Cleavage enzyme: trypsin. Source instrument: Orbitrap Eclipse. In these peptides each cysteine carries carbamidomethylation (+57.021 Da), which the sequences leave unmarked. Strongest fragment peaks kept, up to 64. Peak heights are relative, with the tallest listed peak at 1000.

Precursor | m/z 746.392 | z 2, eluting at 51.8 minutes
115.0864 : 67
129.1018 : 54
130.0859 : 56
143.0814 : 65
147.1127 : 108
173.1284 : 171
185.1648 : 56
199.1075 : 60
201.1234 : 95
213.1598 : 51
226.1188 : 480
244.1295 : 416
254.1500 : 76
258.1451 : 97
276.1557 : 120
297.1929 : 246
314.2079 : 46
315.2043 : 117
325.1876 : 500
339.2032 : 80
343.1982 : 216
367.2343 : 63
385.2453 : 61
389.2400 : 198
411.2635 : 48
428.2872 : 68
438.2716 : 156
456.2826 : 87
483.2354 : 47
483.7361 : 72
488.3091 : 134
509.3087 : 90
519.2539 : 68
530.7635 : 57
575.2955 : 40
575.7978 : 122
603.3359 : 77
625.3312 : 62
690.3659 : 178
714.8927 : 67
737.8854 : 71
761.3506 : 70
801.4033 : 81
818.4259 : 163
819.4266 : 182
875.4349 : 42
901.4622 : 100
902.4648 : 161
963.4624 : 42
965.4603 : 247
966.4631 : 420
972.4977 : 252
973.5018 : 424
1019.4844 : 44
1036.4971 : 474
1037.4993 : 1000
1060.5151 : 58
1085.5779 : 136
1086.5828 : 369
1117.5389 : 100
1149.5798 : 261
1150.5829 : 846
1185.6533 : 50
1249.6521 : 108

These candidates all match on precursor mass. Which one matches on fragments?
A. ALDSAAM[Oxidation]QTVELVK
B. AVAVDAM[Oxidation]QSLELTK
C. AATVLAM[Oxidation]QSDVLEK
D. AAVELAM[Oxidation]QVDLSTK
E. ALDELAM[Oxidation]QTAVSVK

Option C: AATVLAM[Oxidation]QSDVLEK. Matched b and y ion counts: 2 for A, 1 for B, 16 for C, 2 for D and 2 for E.

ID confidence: 0.99
Assignments: y1 147.1127; y2 276.1557; y3 389.2400; y4 488.3091; y5 603.3359; y6 690.3659; y7 818.4259; y8 965.4603; y8++ 483.2354; y9 1036.4971; y10 1149.5798; y10++ 575.2955; b2 143.0814; b3 244.1295; b4 343.1982; b5 456.2826; y1-H2O 129.1018; y1-NH3 130.0859; y2-H2O 258.1451; y7-NH3 801.4033; y8-CH4SO 901.4622; y9-CH4SO 972.4977; y10-CH4SO 1085.5779; b3-H2O 226.1188; b4-H2O 325.1876; b5-H2O 438.2716; b6-H2O 509.3087; a2 115.0864; a4 315.2043; a5 428.2872; internal-TV-CO 173.1284; internal-VL-CO 185.1648; internal-TV 201.1234; internal-VL 213.1598; internal-TVL 314.2079; internal-ATVL 385.2453